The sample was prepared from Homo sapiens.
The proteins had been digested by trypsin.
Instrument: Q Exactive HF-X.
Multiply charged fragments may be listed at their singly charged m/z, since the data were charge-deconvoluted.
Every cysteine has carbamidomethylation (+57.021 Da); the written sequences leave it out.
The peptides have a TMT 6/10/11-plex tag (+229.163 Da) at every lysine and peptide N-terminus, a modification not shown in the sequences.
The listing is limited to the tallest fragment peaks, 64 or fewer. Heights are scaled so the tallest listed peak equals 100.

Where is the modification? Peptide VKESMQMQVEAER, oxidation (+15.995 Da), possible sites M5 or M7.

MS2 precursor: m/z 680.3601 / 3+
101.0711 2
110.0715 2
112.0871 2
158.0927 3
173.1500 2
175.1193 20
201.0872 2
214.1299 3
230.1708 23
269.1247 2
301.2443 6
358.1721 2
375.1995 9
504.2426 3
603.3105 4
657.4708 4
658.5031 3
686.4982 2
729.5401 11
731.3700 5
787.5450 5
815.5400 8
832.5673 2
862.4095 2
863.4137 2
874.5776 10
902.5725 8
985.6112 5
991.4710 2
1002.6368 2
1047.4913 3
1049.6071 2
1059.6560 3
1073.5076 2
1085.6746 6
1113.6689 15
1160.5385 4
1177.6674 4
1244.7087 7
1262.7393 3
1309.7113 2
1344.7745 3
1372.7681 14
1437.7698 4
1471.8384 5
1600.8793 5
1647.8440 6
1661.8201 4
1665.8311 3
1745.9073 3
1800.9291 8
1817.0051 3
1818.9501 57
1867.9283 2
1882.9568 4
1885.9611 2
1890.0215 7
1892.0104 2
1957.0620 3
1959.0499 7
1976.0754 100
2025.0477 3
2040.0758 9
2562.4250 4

The modification is located at M5, i.e. VKESM[Oxidation]QMQVEAER. The assignment to M5 agrees with y7 at 862.4095, b5 at 1049.6071 and b6 at 1177.6674, while the assignment to M7 does not.

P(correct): 99%
Ions assigned: 175.12 = y1 | 375.20 = y3 | 504.24 = y4 | 603.31 = y5 | 731.37 = y6 | 862.41 = y7 | 686.50 = b2 | 815.54 = b3 | 902.57 = b4 | 1049.61 = b5 | 1177.67 = b6 | 158.09 = y1-17 | 358.17 = y3-17 | 1073.51 = y9-64 | 1160.54 = y10-64 | 985.61 = b5-64 | 1113.67 = b6-64 | 1244.71 = b7-64 | 1372.77 = b8-64 | 1471.84 = b9-64 | 1600.88 = b10-64 | 1647.84 = b10-17 | 301.24 = a1 | 658.50 = a2 | 787.55 = a3 | 874.58 = a4 | 101.07 = imm Q | 112.09 = imm R-17 | 230.17 = tag ion